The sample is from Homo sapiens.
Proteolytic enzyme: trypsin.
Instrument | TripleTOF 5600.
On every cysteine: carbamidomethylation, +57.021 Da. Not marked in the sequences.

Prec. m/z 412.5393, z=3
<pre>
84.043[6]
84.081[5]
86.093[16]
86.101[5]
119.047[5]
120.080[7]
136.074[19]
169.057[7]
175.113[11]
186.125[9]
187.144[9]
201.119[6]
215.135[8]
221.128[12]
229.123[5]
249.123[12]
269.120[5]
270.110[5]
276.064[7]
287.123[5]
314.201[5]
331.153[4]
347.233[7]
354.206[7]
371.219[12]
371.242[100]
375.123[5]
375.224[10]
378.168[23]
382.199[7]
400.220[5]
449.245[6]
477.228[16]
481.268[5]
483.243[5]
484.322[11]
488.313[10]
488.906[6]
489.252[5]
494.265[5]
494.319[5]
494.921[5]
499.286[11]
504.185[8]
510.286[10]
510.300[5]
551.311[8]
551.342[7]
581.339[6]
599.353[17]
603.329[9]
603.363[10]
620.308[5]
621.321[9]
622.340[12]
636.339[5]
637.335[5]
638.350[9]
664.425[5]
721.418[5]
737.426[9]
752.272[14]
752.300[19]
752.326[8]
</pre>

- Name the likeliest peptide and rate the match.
  TFEVCDLPVR [0.99]

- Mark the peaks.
  immonium L/I: 86.09
immonium F: 120.08
y_3^2: 186.13
a_2: 221.13
b_2: 249.12
y_3: 371.24
b_3: 378.17
b_4: 477.23
y_4: 484.32
y_5-H2O: 581.34
y_5: 599.35
b_6: 752.30

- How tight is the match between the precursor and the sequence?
  Taking 412.5411 as the calculated m/z, the error equals -4.5 ppm.